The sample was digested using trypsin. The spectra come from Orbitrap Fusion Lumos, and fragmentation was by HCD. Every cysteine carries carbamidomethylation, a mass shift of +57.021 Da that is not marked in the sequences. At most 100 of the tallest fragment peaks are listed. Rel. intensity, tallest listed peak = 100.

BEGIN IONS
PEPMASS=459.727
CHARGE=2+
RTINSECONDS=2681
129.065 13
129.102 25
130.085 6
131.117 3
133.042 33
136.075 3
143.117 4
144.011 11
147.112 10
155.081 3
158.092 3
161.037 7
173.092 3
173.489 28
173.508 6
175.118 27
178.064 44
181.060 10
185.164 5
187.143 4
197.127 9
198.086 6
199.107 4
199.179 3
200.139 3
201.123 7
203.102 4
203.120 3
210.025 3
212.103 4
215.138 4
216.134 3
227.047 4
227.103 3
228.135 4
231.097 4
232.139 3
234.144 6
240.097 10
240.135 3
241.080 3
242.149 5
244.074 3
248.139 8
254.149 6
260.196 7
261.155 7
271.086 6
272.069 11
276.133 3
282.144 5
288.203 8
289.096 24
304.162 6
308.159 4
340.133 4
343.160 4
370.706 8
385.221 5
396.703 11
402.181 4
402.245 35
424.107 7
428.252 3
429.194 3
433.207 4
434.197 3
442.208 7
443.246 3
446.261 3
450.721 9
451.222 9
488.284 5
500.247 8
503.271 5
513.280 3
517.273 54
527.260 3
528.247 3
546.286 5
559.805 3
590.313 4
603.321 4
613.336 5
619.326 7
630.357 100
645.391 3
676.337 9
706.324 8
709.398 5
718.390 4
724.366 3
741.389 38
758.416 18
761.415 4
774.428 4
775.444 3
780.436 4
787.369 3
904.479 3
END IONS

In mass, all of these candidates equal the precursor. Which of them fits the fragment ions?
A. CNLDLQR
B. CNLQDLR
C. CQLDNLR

Result: C, CQLDNLR. Matched fragment ions of the b and y series: 2 for A, 3 for B and 8 for C.

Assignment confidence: 0.99
Explained peaks:
133.042: a1
158.092: y1-NH3
175.118: y1
200.139: int(NL-CO)
228.135: int(NL)
242.149: int(QL)
271.086: b2-H2O
272.069: b2-NH3
288.203: y2
289.096: b2
343.160: int(LDN)
370.706: y6-H2O^2+
385.221: y3-NH3
402.181: b3
402.245: y3
450.721: p-H2O^2+
451.222: p-H2O^2+ M+1
500.247: y4-NH3
517.273: y4
613.336: y5-NH3
630.357: y5
741.389: y6-NH3
758.416: y6